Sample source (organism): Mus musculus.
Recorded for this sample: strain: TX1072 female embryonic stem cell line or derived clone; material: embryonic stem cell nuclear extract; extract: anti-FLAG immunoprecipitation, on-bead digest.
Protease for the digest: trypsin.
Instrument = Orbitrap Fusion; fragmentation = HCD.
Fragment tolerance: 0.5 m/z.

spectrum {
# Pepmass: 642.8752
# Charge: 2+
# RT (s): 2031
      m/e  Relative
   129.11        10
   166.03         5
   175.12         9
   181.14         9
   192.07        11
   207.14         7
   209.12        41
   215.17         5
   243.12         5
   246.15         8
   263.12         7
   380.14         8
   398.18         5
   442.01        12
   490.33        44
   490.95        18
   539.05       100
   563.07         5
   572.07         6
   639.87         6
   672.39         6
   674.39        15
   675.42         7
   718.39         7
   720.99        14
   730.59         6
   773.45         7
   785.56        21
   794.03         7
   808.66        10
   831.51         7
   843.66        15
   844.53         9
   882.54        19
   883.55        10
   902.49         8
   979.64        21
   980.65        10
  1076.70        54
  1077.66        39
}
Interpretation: AHPPPLLLAEAR [near certain]
Mods: none
Theoretical neutral mass: 1283.7350 Da
Mass error: +0.7 ppm
Cleavages seen: 7 of 11
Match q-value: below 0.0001
Source protein: Protein cordon-bleu (Cobl, Q5NBX1)
Taxon: Mus musculus
Residues whose order the peaks leave open: A1-H2, L7-E10
Marked peaks:
175.12  y1
246.15  y2
672.39  y6
785.56  y7
882.54  y8
442.01  y8(2+)
979.64  y9
490.33  y9(2+)
1076.70  y10
539.05  y10(2+)
209.12  b2
192.07  b2-NH3
181.14  a2
883.55  y8 iso1
980.65  y9 iso1
1077.66  y10 iso1